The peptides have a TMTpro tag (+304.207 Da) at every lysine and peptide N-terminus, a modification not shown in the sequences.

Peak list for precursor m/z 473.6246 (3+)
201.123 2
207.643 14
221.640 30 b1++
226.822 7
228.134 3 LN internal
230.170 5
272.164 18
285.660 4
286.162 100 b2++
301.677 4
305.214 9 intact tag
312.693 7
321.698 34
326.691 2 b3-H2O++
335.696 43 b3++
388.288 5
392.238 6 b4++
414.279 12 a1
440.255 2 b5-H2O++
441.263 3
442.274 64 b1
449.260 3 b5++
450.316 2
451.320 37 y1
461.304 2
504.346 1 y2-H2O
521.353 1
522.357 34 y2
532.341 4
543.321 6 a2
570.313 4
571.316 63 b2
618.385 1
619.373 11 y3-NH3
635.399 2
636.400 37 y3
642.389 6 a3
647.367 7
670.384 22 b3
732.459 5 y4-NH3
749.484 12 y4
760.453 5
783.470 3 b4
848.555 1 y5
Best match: HEVLNAK, firm
Modified residues: only the fixed ones
Elemental formula: C51[13C]14H109N13[15N]4O17
Mass error: -1.3 ppm
Backbone bonds with an ion: 6 of 6
Protein match: Protein translocase subunit SecA (secA, Q6MR29)
Protein positions: 458-464

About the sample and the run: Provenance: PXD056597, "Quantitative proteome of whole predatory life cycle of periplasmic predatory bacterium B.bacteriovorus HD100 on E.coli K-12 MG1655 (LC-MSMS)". The sample material stems from Bdellovibrio bacteriovorus HD100. Experimental condition: strain: HD100 and K-12 MG1655; material: cell pellet; genotype: wild type; medium: Ca/HEPES buffer. Protein cleavage by trypsin. For these measurements the instrument was Orbitrap Fusion Lumos.